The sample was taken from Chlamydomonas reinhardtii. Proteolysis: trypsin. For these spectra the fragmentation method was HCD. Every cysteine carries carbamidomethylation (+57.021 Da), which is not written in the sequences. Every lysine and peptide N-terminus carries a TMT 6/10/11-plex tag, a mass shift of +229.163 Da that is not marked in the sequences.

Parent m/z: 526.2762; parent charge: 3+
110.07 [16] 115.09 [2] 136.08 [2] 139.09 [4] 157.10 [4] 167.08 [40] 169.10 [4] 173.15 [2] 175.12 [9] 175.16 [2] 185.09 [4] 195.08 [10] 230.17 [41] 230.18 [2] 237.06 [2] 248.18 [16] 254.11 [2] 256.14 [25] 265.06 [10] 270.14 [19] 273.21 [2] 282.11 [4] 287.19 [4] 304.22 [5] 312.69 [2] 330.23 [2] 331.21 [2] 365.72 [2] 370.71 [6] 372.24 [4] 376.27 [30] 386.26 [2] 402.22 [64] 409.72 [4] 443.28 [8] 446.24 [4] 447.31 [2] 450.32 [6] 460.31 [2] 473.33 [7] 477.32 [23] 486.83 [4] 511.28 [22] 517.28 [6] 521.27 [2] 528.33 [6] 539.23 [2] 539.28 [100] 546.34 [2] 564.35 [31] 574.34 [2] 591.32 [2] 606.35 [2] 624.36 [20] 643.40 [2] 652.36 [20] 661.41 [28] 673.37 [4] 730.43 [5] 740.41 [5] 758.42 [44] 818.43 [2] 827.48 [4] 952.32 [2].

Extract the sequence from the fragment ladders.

Precursor: m/z 526.2762; charge: 3+; neutral mass: 1575.807 Da.

With water plus a proton (19.018) as the starting point, the y ladder from the C-terminus reads:
y1 376.27: +357.25 = K(+229.16)
y2 477.32: +101.05 = T
y3 564.35: +87.03 = S
y4 661.41: +97.06 = P
Whole peptide (MH+) minus the last y ion: 915.40 = an open gap

b ions, from the N-terminus, starting at a proton (1.007):
b1 287.19: +286.18 = G with the terminal +229.16
b2 402.22: +115.03 = D
b3 539.28: +137.06 = H
b4 652.36: +113.08 = L/I

Joining the ladders at b 652.36 and y 661.41: 264.05 = an open gap

What the steps support is GDHL{264.05}PSTK; they leave the rest open. L = Leu or Ile.

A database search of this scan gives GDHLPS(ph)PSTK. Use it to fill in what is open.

PS(ph) accounts for the 264.05 gap (calc. 264.051).
Total: 1575.806 Da calculated, 1575.807 Da from the precursor.

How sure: almost certain, 99%
Annotated peaks: 110.07 is Imm-H | 157.10 is internal PS-CO | 167.08 is internal PS-H2O | 185.09 is internal PS | 230.17 is intact tag | 237.06 is internal PS(ph)-CO | 265.06 is internal PS(ph) | 270.14 is b(3)++ | 287.19 is b(1) | 331.21 is y(4)++ | 365.72 is y(5)-H3PO4++ | 376.27 is y(1) | 402.22 is b(2) | 409.72 is b(6)-H3PO4++ | 477.32 is y(2) | 511.28 is a(3) | 521.27 is b(3)-H2O | 539.28 is b(3) | 546.34 is y(3)-H2O | 564.35 is y(3) | 624.36 is a(4) | 643.40 is y(4)-H2O | 652.36 is b(4) | 661.41 is y(4) | 730.43 is y(5)-H3PO4 | 818.43 is b(6)-H3PO4 | 827.48 is y(6)-H3PO4